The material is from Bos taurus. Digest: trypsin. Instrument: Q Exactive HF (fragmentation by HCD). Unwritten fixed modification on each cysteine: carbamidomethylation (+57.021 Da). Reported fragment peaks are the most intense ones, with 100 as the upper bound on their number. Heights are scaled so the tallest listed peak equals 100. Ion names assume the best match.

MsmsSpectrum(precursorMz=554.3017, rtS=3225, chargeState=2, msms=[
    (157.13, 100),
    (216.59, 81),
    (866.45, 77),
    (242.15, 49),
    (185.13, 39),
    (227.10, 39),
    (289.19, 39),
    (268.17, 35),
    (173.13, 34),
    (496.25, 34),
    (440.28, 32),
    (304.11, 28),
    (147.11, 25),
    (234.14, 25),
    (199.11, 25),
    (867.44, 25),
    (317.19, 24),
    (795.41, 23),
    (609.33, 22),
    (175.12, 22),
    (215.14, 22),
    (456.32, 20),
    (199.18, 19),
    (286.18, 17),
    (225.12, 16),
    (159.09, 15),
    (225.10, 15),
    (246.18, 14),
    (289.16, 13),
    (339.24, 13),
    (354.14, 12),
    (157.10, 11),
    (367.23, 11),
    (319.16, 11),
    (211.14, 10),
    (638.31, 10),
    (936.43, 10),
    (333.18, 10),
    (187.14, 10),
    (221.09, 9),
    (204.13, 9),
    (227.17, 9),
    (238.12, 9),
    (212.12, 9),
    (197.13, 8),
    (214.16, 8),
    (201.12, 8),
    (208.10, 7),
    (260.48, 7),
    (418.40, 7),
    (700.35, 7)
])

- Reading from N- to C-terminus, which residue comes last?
  The residue is arginine (R).

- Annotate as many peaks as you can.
  175.12 y1
333.18 y3
496.25 y4
609.33 y5
795.41 y6
866.45 y7
242.15 b2
225.12 b2-NH3
214.16 a2
159.09 W immonium

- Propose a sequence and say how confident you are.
  - LQAWLYASR (confidence 99%)

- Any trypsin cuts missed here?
  Missed sites: 0.

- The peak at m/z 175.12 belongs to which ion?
  The signal at m/z 175.12 corresponds to y1, namely the last residue (R), charge 1+.